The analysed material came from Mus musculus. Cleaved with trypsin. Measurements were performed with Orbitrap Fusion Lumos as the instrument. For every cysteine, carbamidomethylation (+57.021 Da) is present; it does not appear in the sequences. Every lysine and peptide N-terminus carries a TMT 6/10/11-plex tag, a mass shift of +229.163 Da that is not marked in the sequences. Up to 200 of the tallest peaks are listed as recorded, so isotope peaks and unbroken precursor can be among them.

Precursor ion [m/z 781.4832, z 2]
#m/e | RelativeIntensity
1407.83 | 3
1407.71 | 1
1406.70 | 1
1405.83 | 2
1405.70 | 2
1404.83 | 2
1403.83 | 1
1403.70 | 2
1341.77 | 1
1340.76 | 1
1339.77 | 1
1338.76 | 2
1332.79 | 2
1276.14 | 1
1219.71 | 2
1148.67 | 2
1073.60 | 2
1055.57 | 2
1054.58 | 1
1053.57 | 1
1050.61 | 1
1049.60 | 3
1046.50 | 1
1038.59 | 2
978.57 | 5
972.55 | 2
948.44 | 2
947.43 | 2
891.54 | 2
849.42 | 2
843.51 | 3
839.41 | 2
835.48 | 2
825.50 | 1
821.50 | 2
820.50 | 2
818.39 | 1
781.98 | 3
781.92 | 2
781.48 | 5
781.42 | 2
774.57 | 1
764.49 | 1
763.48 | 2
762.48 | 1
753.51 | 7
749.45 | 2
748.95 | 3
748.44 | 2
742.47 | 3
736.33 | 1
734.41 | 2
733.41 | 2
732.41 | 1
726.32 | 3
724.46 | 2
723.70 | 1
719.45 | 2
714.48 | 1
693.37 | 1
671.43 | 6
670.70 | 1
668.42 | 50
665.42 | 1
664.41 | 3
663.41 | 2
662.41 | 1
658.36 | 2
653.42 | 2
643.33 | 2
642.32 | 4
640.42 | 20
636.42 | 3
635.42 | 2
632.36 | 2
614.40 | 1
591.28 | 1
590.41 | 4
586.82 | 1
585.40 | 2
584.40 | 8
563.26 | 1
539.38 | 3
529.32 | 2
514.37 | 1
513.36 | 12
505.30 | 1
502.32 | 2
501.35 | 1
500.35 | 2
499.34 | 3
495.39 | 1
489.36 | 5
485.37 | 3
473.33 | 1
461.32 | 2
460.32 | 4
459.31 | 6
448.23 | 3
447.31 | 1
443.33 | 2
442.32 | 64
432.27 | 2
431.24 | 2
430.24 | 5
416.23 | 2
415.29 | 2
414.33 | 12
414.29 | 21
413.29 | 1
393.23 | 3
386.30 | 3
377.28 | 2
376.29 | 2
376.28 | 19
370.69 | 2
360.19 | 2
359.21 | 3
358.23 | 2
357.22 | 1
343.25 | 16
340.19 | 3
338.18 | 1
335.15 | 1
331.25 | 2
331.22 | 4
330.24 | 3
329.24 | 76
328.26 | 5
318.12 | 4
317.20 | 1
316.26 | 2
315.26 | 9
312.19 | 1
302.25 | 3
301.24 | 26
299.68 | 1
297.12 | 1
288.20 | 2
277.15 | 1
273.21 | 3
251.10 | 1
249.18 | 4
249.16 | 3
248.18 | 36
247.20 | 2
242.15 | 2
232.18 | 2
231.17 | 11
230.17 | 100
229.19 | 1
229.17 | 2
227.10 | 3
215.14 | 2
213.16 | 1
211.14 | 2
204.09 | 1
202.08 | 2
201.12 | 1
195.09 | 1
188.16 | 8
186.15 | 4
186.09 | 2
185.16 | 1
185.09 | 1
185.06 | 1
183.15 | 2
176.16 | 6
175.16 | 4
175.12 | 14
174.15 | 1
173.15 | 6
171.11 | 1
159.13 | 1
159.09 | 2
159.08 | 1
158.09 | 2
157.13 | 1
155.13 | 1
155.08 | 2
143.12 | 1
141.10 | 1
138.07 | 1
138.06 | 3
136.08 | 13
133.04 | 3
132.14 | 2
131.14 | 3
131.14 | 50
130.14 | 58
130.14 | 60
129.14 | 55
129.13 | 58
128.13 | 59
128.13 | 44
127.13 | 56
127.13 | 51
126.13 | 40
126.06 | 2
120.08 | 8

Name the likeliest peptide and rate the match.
{"LAVASATETLK": "99%"}

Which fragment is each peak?
mz,ion
376.28,y1
489.36,y2
590.41,y3
719.45,y4
820.50,y5
891.54,y6
978.57,y7
1049.60,y8
1148.67,y9
1219.71,y10
343.25,b1
414.29,b2
513.36,b3
584.40,b4
671.43,b5
742.47,b6
843.51,b7
972.55,b8
1073.60,b9
653.42,b5-18
724.46,b6-18
825.50,b7-18
315.26,a1
386.30,a2
485.37,a3
714.48,a6
781.48,prec^2
230.17,whole tag
126.13,tag reporter
127.13,tag reporter
127.13,tag reporter
128.13,tag reporter
128.13,tag reporter
129.13,tag reporter
129.14,tag reporter
130.14,tag reporter
130.14,tag reporter
131.14,tag reporter
131.14,tag reporter
132.14,tag reporter 13C
231.17,whole tag 13C
232.18,whole tag 13C2
316.26,a1 13C
377.28,y1 13C
415.29,b2 13C
514.37,b3 13C
585.40,b4 13C
781.98,prec^2 13C
821.50,y5 13C
1050.61,y8 13C

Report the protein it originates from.
DnaJ heat shock protein family (Hsp40) member C13 (Dnajc13, D4AFX7), residues 1626 to 1636.